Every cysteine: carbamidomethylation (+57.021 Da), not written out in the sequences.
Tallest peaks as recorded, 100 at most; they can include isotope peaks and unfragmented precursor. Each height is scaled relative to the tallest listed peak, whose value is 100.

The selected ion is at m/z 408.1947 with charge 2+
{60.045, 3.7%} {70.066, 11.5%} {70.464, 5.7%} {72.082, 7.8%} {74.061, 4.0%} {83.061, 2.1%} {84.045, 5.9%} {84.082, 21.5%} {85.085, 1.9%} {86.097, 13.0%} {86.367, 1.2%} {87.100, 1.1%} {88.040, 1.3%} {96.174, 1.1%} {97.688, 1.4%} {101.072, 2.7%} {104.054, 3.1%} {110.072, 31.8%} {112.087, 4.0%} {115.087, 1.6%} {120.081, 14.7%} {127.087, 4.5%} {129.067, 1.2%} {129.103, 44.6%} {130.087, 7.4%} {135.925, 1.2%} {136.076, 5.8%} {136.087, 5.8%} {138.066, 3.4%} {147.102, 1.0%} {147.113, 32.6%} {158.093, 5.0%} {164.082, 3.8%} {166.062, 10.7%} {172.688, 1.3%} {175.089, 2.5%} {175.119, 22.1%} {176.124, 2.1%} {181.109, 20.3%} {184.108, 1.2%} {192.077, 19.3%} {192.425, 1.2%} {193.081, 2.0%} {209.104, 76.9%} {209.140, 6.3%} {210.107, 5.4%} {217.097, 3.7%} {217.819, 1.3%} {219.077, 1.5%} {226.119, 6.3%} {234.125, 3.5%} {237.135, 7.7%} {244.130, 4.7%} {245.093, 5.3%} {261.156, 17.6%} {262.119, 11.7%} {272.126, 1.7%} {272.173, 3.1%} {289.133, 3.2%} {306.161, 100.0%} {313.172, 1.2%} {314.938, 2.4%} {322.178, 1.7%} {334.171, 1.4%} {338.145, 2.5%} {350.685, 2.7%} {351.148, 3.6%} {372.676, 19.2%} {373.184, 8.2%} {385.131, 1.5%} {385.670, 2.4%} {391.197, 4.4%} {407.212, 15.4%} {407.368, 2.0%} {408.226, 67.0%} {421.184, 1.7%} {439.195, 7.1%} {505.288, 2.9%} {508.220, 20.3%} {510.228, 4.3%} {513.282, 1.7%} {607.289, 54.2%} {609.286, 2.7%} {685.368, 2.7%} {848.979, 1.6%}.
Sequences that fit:
- AHVSDMR, 99%
Chemical formula: C32H54N12O11S
Mass error: -0.9 ppm
Bond coverage: 6 of 6
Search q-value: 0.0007
Protein match: Indolepyruvate decarboxylase (ipdC, A0A7H8UEH7)
Species: Enterobacter cloacae
Residues whose order the peaks leave open: none
Marked peaks: 60.045 [imm S]; 72.082 [imm V]; 88.040 [imm D]; 104.054 [imm M]; 110.072 [imm H]; 112.087 [imm R-NH3]; 158.093 [y1-NH3]; 175.119 [y1]; 176.124 [y1 iso1]; 181.109 [a2]; 209.104 [b2]; 209.140 [int HV-CO]; 210.107 [b2 iso1]; 237.135 [int HV]; 289.133 [y2-NH3]; 306.161 [y2]; 372.676 [y6^2]; 421.184 [y3]; 439.195 [int HVSD]; 508.220 [y4]; 510.228 [b5]; 607.289 [y5]

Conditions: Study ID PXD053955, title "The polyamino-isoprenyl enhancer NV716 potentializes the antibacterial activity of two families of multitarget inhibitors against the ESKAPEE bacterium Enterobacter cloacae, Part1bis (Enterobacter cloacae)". The sample derives from Enterobacter cloacae. Cells treated overnight with probe plus NV716 were bead-lysed, clicked to desthiobiotin-PEG3-azide and enriched on streptavidin. Proteins ran briefly into a NuPAGE gel and were trypsin digested. LC-MS/MS ran on a Q Exactive Plus with HCD, label-free quantification. Sample details: strain: ATCC 23355; material: cell lysate; extract: streptavidin enrichment of click-labelled proteins. The peptides come from proteins digested with trypsin. The mass spectrometer was Q Exactive Plus. Note that fragments of known charge are reported as if singly charged.